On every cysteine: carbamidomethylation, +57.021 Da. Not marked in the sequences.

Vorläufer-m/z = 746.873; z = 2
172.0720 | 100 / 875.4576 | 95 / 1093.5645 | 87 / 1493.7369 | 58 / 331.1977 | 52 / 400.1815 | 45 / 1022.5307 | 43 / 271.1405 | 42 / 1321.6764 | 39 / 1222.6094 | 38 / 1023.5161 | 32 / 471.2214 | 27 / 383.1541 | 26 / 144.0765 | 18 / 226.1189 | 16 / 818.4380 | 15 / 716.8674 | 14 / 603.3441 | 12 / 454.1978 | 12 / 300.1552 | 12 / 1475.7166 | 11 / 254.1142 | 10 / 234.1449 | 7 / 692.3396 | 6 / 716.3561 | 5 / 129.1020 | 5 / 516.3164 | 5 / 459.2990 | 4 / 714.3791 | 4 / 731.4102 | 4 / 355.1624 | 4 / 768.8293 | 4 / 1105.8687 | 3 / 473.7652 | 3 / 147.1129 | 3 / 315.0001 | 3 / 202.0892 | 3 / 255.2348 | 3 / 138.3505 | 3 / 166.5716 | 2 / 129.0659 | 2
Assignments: 147.1129 is y1, 234.1449 is y2, 331.1977 is y3, 516.3164 is y5, 603.3441 is y6, 731.4102 is y7, 818.4380 is y8, 875.4576 is y9, 1022.5307 is y10, 1093.5645 is y11, 1222.6094 is y12, 1321.6764 is y13, 172.0720 is b1, 271.1405 is b2, 400.1815 is b3, 471.2214 is b4, 129.1020 is y1-H2O, 714.3791 is y7-NH3, 254.1142 is b2-NH3, 383.1541 is b3-NH3, 454.1978 is b4-NH3, 144.0765 is a1, 300.1552 is internal VEA
Top hit: [Carbamyl]-QVEAFGSQSGKPSK
Chance of being right: 85%
Chemical formula: C63H101N19O23 | Backbone bonds with an ion: 12 of 13 | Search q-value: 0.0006 | Taxon: Trichoplusia ni

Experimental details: Species listed for the study: Spodoptera frugiperda and Trichoplusia ni. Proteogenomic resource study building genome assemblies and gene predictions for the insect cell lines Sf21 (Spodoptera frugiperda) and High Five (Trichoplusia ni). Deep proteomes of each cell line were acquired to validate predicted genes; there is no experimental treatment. The protease here was trypsin. Processing: isotope clusters collapsed and converted to charge 1; other peaks left as measured.